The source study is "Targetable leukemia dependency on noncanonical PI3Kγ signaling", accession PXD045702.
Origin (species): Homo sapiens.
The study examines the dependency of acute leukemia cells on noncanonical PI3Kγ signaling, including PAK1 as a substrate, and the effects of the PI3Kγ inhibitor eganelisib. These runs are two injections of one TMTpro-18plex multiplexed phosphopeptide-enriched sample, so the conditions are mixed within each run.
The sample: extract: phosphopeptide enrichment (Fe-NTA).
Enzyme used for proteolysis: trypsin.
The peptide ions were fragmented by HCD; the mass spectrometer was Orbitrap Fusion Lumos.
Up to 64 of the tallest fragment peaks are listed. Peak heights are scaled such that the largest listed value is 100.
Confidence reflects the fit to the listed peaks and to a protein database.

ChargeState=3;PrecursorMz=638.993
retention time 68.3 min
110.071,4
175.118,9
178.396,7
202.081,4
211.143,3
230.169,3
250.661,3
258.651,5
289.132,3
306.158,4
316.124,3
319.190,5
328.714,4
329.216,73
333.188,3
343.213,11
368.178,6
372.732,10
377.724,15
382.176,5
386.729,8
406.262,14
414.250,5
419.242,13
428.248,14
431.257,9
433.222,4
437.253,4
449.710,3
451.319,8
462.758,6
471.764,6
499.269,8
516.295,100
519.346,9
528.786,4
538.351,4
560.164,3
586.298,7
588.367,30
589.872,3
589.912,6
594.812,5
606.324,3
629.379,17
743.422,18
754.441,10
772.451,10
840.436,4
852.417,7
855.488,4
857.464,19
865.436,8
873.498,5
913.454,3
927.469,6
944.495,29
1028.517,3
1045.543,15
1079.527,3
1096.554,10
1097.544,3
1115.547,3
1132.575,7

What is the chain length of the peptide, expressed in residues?
14 residues in total.

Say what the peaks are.
  175.118 y1
  306.158 y2
  419.242 y3
  516.295 y4
  258.651 y4^2+
  629.379 y5
  743.422 y6
  857.464 y7
  944.495 y8
  1045.543 y9
  1132.575 y10
  406.262 b1
  519.346 b2
  289.132 y2-NH3
  499.269 y4-NH3
  840.436 y7-NH3
  927.469 y8-NH3
  1028.517 y9-NH3
  1115.547 y10-NH3
  588.367 b3-H3PO4
  772.451 b5-H3PO4
  852.417 b5-H2O
  873.498 b6-H3PO4
  202.081 int(SN)
  211.143 int(IP)
  316.124 int(SNN)

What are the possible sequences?
(tmtpro)-TIS(ph)PSTSNNIPLMR - firm

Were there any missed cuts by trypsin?
Zero missed sites.